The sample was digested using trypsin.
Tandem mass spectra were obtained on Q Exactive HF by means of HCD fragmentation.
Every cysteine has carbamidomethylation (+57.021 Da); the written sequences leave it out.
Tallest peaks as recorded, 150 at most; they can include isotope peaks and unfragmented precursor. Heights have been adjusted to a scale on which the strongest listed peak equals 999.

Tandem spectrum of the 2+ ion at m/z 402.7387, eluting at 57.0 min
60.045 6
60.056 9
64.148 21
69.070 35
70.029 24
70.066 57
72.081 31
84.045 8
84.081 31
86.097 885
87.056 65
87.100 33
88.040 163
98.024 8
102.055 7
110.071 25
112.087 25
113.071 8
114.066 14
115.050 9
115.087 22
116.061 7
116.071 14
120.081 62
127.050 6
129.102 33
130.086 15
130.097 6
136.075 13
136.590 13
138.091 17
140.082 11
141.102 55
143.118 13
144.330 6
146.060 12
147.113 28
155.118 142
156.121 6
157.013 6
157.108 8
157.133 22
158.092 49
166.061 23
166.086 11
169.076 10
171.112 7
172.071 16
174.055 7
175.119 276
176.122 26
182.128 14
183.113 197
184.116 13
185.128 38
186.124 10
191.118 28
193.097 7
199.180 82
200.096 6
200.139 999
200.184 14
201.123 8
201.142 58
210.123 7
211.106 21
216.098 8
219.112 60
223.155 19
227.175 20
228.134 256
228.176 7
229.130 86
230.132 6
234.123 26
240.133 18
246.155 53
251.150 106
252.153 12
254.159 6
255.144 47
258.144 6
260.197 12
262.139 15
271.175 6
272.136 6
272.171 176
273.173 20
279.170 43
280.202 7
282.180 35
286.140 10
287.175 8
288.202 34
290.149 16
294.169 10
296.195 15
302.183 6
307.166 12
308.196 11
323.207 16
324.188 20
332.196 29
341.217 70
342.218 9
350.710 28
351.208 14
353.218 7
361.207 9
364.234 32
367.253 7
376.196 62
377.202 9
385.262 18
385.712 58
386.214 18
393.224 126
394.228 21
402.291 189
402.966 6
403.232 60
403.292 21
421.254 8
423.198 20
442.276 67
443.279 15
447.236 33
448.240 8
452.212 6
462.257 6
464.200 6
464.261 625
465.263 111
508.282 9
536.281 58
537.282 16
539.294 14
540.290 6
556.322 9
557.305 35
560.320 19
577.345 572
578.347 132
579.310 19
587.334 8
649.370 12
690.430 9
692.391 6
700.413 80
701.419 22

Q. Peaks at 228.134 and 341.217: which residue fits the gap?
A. Taking the difference yields 113.083, in agreement with leucine or isoleucine (L/I), residue mass 113.084.

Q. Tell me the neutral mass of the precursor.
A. It is 803.463 Da, since (m/z − 1.00728) × 2 gives that value.

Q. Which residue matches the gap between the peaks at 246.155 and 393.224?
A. They sit 147.069 apart, and that matches phenylalanine (F) (residue mass 147.068).

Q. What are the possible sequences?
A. NLIAFAR [secure, 99%]

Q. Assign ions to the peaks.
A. 86.097 Imm-L/I, 87.056 a1, 87.100 Imm-L/I M+1, 112.087 Imm-R-NH3, 120.081 Imm-F, 157.108 y1-H2O, 157.133 internal-IA-CO, 158.092 y1-NH3, 175.119 y1, 176.122 y1 M+1, 185.128 internal-IA, 191.118 internal-AF-CO, 199.180 internal-LI-CO, 200.139 a2, 200.184 internal-LI-CO M+1, 201.142 a2 M+1, 210.123 b2-H2O, 211.106 b2-NH3, 219.112 internal-AF, 227.175 internal-LI, 228.134 b2, 228.176 internal-LI M+1, 229.130 y2-NH3, 230.132 y2-NH3 M+1, 246.155 y2, 290.149 internal-AFA, 323.207 b3-H2O, 324.188 b3-NH3, 332.196 internal-IAF, 341.217 b3, 342.218 b3 M+1, 376.196 y3-NH3, 377.202 y3-NH3 M+1, 393.224 y3, 394.228 y3 M+1, 403.232 internal-IAFA, 447.236 y4-NH3, 448.240 y4-NH3 M+1, 464.261 y4, 465.263 y4 M+1, 560.320 y5-NH3, 577.345 y5, 578.347 y5 M+1, 690.430 y6
Probable second peptide in the scan: LHLGDINGIPR/3 at m/z 402.23, with 251.150 b2, 272.171 y2, 364.234 b3, 421.254 b4, 442.276 y4, 536.281 b5, 556.322 y5